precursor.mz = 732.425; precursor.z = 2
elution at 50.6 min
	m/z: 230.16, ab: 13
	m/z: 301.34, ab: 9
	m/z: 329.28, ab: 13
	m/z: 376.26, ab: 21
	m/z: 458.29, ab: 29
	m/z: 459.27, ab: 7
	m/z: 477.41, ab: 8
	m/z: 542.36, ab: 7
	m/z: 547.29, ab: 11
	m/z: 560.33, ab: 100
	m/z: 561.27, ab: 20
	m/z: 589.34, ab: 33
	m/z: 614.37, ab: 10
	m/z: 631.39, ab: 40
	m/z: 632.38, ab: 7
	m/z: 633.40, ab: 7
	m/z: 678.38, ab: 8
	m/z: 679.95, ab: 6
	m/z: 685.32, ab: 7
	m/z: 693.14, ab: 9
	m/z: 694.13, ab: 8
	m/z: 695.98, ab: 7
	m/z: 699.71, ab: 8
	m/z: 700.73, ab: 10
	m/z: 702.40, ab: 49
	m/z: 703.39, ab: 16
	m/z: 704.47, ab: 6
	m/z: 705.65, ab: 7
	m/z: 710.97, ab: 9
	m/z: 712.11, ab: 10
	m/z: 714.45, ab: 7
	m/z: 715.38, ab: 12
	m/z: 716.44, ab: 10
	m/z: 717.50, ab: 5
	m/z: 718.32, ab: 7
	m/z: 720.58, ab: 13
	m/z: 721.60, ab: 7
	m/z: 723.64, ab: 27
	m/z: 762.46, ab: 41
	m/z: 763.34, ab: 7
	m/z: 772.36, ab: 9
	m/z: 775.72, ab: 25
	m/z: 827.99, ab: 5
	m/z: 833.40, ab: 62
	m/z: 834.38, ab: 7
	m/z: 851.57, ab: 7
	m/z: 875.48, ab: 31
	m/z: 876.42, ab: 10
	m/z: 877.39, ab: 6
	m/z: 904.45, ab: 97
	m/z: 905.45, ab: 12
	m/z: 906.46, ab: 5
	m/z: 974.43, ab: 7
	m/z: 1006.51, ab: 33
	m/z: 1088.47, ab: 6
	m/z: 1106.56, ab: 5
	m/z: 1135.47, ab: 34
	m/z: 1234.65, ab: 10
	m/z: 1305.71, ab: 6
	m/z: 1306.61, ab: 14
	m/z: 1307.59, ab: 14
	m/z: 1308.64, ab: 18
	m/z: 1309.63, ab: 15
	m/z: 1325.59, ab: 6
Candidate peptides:
  [+229.1629]-VEMLMAPSK[+229.1629] (confident, 99%)
Modified residues: a TMT 6/10/11-plex tag on the N-terminus and a TMT 6/10/11-plex tag on K9
Formula: C59[13C]8H116N12[15N]2O17S2
Share of listed intensity explained: 67%
Cleavages seen: 7 of 8
Precursor neutral mass: 1462.835 Da
Peak identities: {"376.26": "y1", "560.33": "y3", "631.39": "y4", "762.46": "y5", "875.48": "y6", "1006.51": "y7", "1135.47": "y8", "329.28": "b1", "458.29": "b2", "589.34": "b3", "702.40": "b4", "833.40": "b5", "904.45": "b6", "1088.47": "b8", "542.36": "y3-H2O", "614.37": "y4-NH3", "685.32": "b4-NH3", "301.34": "a1", "723.64": "prec-H2O++", "459.27": "b2 M+1", "632.38": "y4 M+1", "703.39": "b4 M+1", "763.34": "y5 M+1", "834.38": "b5 M+1", "876.42": "y6 M+1", "905.45": "b6 M+1"}

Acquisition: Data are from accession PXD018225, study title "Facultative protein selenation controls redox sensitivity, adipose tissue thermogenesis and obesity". In terms of species, the sample is from Mus musculus. Enzyme: trypsin. Spectra from LTQ Orbitrap Velos, fragmentation method CID. The fragment scans are low resolution (about ±0.5 m/z).